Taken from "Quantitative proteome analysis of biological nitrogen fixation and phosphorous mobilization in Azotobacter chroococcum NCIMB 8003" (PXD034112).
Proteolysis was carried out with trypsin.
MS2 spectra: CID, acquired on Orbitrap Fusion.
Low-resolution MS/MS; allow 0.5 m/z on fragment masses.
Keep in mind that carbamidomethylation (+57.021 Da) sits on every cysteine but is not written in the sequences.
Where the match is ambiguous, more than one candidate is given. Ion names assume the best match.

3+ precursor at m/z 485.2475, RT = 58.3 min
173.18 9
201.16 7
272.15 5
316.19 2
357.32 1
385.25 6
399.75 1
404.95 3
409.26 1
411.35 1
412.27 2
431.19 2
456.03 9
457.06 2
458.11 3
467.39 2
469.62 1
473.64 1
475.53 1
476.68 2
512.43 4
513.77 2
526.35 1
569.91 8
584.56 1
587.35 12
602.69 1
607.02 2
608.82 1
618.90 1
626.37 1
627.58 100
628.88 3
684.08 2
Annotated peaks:
mz,ion
272.15,y2
412.27,y6++
456.03,y7++
512.43,y8++
569.91,y9++
627.58,y10++
201.16,b2
173.18,a2
Possible sequences:
#1 SLDDLSWDIHPR | 99%
Modified residues: none
Chemical formula: C64H96N18O21
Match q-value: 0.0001
Precursor neutral mass: 1452.721 Da
Order not fixed by the main ion series: S1-L2, W7-H10, P11-R12